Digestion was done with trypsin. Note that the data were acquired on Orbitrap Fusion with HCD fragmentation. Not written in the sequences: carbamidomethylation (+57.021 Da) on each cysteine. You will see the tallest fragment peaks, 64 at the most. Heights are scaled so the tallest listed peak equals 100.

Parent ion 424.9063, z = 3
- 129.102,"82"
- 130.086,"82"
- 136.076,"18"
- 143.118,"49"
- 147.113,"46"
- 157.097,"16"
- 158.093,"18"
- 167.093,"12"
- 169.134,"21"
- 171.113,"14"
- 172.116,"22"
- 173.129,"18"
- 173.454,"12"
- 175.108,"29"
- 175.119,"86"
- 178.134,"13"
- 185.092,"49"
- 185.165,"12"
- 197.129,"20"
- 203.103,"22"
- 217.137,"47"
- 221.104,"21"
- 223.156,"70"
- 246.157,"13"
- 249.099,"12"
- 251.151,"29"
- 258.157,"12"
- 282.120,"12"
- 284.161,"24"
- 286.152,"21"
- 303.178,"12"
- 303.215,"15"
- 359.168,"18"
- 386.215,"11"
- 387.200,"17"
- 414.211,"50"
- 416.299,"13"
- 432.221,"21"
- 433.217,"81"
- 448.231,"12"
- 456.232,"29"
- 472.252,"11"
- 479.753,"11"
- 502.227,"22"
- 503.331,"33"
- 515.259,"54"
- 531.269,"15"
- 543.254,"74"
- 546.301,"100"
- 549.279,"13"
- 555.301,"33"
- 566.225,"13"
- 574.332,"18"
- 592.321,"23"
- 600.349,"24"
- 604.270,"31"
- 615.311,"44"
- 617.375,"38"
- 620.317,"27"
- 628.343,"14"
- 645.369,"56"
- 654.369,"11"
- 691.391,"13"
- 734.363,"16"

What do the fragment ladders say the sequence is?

From precursor m/z 424.9063 and charge 3+, the neutral mass comes to 1271.697 Da.

y ladder as read from the C-terminus, with water plus a proton (19.018) as the base:
y1 175.119: +156.101 = R
y2 303.215: +128.096 = K
y3 416.299: +113.084 = L/I
y4 503.331: +87.032 = S
y5 617.375: +114.044 = N
Remaining mass between the last y ion and MH+: 655.33 = a gap, left open

b series | from N-terminus | start H+ (1.007):
b2 286.152: +285.145 = tentatively E + R, or V + W, order unknown
b3 414.211: +128.059 = Q
b4 543.254: +129.043 = E

The complement of y 617.375 lies 113.08 from b 543.254: L/I

Putting the steps together: [285.145]QELNSLKR. This is not a full sequence. L is written for L/I.

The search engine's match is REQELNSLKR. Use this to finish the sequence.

Gap 285.145 -> RE (285.144)
Whole peptide: calculated 1271.695 Da, measured 1271.697.

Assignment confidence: 99%
Fragment assignments:
m/z 175.119: y1
m/z 543.254: b4
m/z 515.259: a4
m/z 414.211: b3
m/z 617.375: y5
m/z 503.331: y4
m/z 600.349: y5-NH3
m/z 286.152: b2
m/z 158.093: y1-NH3
m/z 303.215: y2
m/z 416.299: y3
m/z 258.157: a2
m/z 386.215: a3